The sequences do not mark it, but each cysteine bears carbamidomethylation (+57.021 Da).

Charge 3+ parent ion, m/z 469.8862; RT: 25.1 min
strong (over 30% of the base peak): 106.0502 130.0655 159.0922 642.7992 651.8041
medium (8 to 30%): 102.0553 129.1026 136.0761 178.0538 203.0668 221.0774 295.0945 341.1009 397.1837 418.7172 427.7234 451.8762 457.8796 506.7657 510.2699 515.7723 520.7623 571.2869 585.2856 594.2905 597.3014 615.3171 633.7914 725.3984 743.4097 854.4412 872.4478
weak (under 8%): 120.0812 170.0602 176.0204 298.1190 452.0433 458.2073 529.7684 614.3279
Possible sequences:
- EERLSKEWEDS - 99%
Calculated mass: 1406.6314 Da
Precursor mass error: +3.8 ppm
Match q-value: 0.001
Source protein: Chromogranin-A (CHGA, P10645)
Residues: 329-339
Order not fixed by the main ion series: E1-S5
Peak labels: 102.06 = a1 | 106.05 = y1 | 159.09 = immonium W | 203.07 = y2-18 | 221.08 = y2 | 397.18 = b3-18 | 427.72 = b7-18(2+) | 510.27 = b4-18 | 520.76 = b8-18(2+) | 529.77 = b8(2+) | 585.29 = b9-18(2+) | 594.29 = b9(2+) | 597.30 = b5-18 | 615.32 = b5 | 642.80 = b10-18(2+) | 651.80 = b10(2+) | 725.40 = b6-18 | 743.41 = b6 | 854.44 = b7-18 | 872.45 = b7

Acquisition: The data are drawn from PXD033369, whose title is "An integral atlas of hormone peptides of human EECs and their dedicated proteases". The origin of the sample is Homo sapiens. Recorded for this sample: genotype: wild type. Keep in mind that nobody digested this sample with a protease before measuring it. The instrument was Orbitrap Exploris 480.